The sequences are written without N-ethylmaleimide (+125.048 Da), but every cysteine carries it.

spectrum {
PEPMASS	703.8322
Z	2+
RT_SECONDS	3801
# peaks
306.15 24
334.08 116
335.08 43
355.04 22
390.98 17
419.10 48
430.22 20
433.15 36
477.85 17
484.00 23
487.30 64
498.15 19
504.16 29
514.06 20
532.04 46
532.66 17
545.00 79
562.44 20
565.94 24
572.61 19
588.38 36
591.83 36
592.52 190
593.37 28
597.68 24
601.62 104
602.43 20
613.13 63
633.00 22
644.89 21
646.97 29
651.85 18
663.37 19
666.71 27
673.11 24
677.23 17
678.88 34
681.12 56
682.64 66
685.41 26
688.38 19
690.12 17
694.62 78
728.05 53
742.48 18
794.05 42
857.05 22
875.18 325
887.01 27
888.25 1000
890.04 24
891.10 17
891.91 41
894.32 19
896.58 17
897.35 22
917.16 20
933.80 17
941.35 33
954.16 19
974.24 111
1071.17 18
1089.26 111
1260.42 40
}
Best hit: GFIDVFDEEAHK
Conf.: 99%
Runners-up: nothing close
Modified residues: none | Theoretical neutral mass: 1405.6514 Da | Mass error: -1.1 ppm | Bonds covered: 9 of 11 | Residues the ladder does not order: G1-F2, A10-H11
Labelled peaks: {"355.04": "y3 +AHK", "484.00": "y4 +E", "613.13": "y5 +E", "728.05": "y6 +D", "875.18": "y7 +F", "974.24": "y8 +V", "1089.26": "y9 +D", "545.00": "y9^2", "601.62": "y10^2 +I", "433.15": "b4", "532.04": "b5 +V", "794.05": "b7 +FD", "1260.42": "b11", "857.05": "y7-H2O", "592.52": "y10-H2O^2", "504.16": "a5", "694.62": "precursor-H2O^2"}

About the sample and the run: Digestion was done with trypsin. Data were collected with CID fragmentation on Orbitrap Fusion Lumos. Low-resolution MS/MS; allow 0.5 m/z on fragment masses.